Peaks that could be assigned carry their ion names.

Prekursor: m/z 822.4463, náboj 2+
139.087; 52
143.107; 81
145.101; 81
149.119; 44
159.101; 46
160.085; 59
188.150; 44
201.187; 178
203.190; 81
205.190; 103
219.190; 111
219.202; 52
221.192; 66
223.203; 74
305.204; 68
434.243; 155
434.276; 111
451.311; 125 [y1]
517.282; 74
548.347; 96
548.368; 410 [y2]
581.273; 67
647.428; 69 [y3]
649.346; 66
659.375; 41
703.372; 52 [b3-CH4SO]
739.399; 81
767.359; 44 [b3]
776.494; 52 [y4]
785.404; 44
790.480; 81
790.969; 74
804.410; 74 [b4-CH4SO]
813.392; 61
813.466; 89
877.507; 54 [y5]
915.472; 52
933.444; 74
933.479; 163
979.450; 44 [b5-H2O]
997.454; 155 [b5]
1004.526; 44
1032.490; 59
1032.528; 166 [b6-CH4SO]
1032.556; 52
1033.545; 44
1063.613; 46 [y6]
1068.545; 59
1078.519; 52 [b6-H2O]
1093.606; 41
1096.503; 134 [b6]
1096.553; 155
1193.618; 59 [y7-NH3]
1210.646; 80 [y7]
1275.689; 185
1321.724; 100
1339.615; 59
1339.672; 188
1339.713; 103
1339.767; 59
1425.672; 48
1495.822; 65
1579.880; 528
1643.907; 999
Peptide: [iTRAQ8plex]-EM[Oxidation]WTEVPK[iTRAQ8plex] 99%
Modified residues: an iTRAQ 8-plex tag on the N-terminus, oxidation on M2 and an iTRAQ 8-plex tag on K8; Elemental formula: C60[13C]14H118N16[15N]2O21S; Theoretical neutral mass: 1642.8850 Da; Error: -4.2 ppm; Intensity explained: 23%; Bonds covered: 7 of 7; Protein's organism: Felis catus; Precursor neutral mass: 1642.878 Da; Order not shown by the fragments: none

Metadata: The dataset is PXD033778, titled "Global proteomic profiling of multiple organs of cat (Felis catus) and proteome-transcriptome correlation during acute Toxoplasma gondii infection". The analysed material came from Felis catus. Recorded for this sample: time: 7 days post-infection. Digestion protease: trypsin. Instrument of acquisition: TripleTOF 5600.